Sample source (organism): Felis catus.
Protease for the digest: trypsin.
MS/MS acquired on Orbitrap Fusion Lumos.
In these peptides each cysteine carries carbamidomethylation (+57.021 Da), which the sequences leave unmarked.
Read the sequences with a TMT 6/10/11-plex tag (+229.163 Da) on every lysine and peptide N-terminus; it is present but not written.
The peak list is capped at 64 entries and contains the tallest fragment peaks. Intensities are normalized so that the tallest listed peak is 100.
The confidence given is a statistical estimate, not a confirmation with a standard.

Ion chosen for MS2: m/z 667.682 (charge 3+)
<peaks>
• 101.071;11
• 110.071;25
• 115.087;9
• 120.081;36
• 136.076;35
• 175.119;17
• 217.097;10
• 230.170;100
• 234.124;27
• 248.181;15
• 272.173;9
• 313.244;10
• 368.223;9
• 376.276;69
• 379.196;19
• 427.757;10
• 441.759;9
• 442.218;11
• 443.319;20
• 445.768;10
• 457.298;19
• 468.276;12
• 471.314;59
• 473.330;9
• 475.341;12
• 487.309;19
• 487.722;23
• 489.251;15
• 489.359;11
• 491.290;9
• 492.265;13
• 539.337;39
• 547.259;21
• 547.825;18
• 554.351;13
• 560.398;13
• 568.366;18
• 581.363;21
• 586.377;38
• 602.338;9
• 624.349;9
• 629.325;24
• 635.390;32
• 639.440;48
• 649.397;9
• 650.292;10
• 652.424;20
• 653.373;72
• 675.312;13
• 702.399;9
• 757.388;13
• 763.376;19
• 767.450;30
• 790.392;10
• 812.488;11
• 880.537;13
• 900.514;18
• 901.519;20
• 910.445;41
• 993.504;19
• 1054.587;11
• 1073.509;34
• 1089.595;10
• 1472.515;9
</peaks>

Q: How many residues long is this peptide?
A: Residue count: 12.

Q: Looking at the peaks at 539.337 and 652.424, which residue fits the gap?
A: Difference 113.087, in line with leucine or isoleucine (L/I) (residue mass 113.084).

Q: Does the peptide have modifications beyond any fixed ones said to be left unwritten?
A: None.

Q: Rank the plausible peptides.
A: FDHQCGFLDIYK
Estimated confidence: confident
Not ruled out: n/a

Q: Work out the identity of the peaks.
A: imm. Q = 101.071; imm. H = 110.071; imm. F = 120.081; imm. Y = 136.076; intact tag = 230.170; y1 = 376.276; b4++ = 379.196; b6++ = 487.722; b2 = 492.265; y2 = 539.337; b3 = 629.325; y3 = 652.424; b9++ = 675.312; b4 = 757.388; y4 = 767.450; y5 = 880.537

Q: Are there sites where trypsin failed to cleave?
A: None present.

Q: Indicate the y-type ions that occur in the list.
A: y1, y2, y3, y4 and y5.